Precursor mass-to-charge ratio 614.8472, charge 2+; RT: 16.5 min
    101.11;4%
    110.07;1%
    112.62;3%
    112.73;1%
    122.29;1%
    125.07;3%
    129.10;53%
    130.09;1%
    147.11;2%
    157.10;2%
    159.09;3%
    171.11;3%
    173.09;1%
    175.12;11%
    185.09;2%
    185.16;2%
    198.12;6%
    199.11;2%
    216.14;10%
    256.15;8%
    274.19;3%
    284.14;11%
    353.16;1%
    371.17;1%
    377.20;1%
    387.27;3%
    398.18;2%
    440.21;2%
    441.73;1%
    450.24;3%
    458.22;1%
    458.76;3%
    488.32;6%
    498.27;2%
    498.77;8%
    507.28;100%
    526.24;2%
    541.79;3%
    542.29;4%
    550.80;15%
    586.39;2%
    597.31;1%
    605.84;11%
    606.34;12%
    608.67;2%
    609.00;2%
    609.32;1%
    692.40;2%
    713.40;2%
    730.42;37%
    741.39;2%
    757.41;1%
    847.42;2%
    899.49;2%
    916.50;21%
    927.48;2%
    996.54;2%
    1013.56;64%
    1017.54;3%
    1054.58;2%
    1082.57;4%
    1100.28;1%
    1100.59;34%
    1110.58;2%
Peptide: KSPWNQTLVR [99%]
Molecular formula: C55H89N17O15; Mass error: +6.1 ppm; Share of listed intensity explained: 79%; Backbone bonds with an ion: 8 of 9; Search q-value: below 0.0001; Taxon: Acididesulfobacillus acetoxydans; Precursor neutral mass: 1227.680 Da; Order taken from the database: N5-Q6
Peak annotations:
| m/z | ion |
|---|---|
| 175.12 | y1 |
| 274.19 | y2 |
| 387.27 | y3 |
| 488.32 | y4 |
| 730.42 | y6 |
| 916.50 | y7 |
| 458.76 | y7²⁺ |
| 1013.56 | y8 |
| 507.28 | y8²⁺ |
| 1100.59 | y9 |
| 550.80 | y9²⁺ |
| 216.14 | b2 |
| 1054.58 | b9 |
| 713.40 | y6-NH3 |
| 450.24 | y7-NH3²⁺ |
| 498.27 | y8-H2O²⁺ |
| 498.77 | y8-NH3²⁺ |
| 1082.57 | y9-H2O |
| 541.79 | y9-H2O²⁺ |
| 198.12 | b2-H2O |
| 199.11 | b2-NH3 |
| 101.11 | a1 |
| 605.84 | p-H2O²⁺ |
| 606.34 | p-NH3²⁺ |
| 157.10 | int. SP-CO |
| 185.09 | int. SP |
| 256.15 | int. PW-CO |
| 284.14 | int. PW |
| 353.16 | int. SPW-H2O |
| 371.17 | int. SPW |
| 398.18 | int. PWN |
| 526.24 | int. PWNQ |
| 159.09 | immonium W |

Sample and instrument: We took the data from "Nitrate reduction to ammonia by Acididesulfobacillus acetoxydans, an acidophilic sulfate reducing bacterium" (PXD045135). The sample is from Acididesulfobacillus acetoxydans. Experimental condition: strain: DSM 29876; material: cells; medium: anoxic basal medium with glycerol and yeast extract; time: mid-exponential phase; treatment: nitrate as electron acceptor (20 mM nitrate). The protein sample was treated with trypsin for digestion. The instrument in this experiment was Orbitrap Exploris 480; ions were fragmented by HCD.